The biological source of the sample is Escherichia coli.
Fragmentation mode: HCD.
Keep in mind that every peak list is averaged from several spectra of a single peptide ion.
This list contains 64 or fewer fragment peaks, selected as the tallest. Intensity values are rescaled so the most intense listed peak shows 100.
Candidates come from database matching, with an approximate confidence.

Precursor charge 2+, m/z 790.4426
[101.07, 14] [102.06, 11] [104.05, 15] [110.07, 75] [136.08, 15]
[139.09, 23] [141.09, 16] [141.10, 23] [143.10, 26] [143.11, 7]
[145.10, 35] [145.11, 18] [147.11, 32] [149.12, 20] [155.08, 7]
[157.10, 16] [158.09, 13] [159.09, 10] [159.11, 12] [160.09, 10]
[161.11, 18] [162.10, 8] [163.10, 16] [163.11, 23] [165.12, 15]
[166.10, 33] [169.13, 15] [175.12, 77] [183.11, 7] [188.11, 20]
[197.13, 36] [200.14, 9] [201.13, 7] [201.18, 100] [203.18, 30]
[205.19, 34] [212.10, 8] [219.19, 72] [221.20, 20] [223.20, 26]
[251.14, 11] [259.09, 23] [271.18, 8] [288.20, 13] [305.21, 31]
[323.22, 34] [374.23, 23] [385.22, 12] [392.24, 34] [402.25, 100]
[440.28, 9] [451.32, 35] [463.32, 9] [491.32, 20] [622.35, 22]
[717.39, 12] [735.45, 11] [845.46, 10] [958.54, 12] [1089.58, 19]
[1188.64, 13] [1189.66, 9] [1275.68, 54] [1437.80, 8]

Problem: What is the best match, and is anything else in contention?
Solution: (+304.21)-SVMLQSLN(+0.98)NIR
How sure: firm, 99%

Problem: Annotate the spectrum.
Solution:
  101.07 immonium Q
  104.05 immonium M
  158.09 y1-NH3+
  175.12 y1+
  271.18 y2-NH3+
  288.20 y2+
  305.21 whole tag
  385.22 y3-NH3+
  392.24 b1+
  402.25 y3+
  463.32 a2+
  491.32 b2+
  622.35 b3+
  717.39 y6+
  735.45 b4+
  845.46 y7+
  958.54 y8+
  1089.58 y9+
  1188.64 y10+
  1189.66 y10+ iso1
  1275.68 b9-NH3+